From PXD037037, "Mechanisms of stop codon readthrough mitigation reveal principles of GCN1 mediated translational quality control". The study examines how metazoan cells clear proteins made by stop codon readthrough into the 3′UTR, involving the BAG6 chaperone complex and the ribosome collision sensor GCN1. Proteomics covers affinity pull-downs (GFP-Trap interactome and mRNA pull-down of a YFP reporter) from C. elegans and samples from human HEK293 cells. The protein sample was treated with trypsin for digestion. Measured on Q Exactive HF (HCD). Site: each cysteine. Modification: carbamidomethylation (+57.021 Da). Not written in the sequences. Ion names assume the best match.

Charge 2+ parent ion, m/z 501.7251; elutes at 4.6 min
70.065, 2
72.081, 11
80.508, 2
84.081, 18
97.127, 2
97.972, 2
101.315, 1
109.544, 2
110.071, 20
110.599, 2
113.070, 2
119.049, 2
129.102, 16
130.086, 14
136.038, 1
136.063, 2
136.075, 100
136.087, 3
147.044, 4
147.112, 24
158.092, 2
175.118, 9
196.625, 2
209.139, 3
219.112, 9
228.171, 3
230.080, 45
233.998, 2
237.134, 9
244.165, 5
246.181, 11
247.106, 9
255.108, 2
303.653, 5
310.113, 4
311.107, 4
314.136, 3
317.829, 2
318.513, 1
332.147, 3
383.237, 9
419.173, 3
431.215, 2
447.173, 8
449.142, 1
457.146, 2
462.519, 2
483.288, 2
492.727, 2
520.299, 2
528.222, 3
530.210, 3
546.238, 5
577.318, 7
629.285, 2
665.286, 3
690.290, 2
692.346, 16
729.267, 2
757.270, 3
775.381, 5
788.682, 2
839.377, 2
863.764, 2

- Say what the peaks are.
  * 147.112 = y1 +K
* 246.181 = y2 +V
* 383.237 = y3 +H
* 520.299 = y4 +H
* 577.318 = y5 +G
* 692.346 = y6 +D
* 839.377 = y7 +M(+15.99)
* 311.107 = b2 +YM(+15.99)
* 757.270 = b6
* 129.102 = y1-H2O
* 130.086 = y1-NH3
* 228.171 = y2-H2O
* 775.381 = y7-CH4SO
* 247.106 = b2-CH4SO
* 209.139 = internal-HV-CO
* 237.134 = internal-HV
* 310.113 = internal-DGH
* 332.147 = internal-GHH
* 431.215 = internal-GHHV
* 447.173 = internal-DGHH
* 457.146 = internal-M(+15.99)DGH
* 72.081 = Imm-V
* 84.081 = Imm-K-NH3
* 110.071 = Imm-H
* 136.075 = Imm-Y

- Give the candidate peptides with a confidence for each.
  YM(+15.99)DGHHVK
Probability: 0.99